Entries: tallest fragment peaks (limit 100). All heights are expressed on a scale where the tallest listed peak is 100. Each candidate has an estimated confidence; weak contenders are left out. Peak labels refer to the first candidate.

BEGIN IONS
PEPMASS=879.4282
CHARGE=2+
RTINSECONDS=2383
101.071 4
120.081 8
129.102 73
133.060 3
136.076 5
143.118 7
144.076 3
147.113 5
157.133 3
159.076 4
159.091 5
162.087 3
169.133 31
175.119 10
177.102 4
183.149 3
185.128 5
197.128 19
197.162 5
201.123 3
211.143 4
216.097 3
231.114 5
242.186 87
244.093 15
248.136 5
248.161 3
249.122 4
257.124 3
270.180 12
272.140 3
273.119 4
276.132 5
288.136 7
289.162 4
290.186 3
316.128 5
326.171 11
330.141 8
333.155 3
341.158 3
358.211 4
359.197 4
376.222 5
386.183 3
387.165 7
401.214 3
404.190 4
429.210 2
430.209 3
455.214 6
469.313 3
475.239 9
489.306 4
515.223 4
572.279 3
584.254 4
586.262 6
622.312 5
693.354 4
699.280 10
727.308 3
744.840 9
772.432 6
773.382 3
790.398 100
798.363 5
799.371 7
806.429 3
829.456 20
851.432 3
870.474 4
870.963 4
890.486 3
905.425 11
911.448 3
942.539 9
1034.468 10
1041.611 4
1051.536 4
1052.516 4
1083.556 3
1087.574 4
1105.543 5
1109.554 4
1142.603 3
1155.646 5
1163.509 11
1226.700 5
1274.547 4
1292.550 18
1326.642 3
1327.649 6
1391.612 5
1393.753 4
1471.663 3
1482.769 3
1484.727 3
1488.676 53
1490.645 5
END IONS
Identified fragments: y1 +R (175.12) | y2 +N (289.16) | y3 +W (475.24) | y4 +F (622.31) | y5 +A (693.35) | y6 +P (790.40) | y7 +D (905.43) | y8 +E (1034.47) | y9 +E (1163.51) | y10 +E (1292.55) | y11 +V (1391.61) | y12 +P (1488.68) | y12^2+ (744.84) | b3 +GVI (270.18) | y10-18 (1274.55) | y12-17 (1471.66) | a2 (129.10) | a3 (242.19) | int. PV-28 (169.13) | int. IP-28 (183.15) | int. PV (197.13) | int. IP (211.14) | int. PVE (326.17) | int. PVEE (455.21) | int. PVEEE (584.25) | int. PVEEED (699.28) | imm. F (120.08) | imm. W (159.09)
Assignment: GVIPVEEEDPAFWNR
Confidence: 99%
Modifications: none
Intensity explained: 62%
Backbone bonds with an ion: 12 of 14
Neutral mass: 1756.842 Da
Specificity: one end was not made by the enzyme

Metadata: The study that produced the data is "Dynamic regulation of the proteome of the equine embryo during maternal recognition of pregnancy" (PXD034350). The sample analysed here came from Equus caballus. Recorded for this sample: material: embryo (conceptus). Protease: trypsin. Measured on Q Exactive HF (HCD).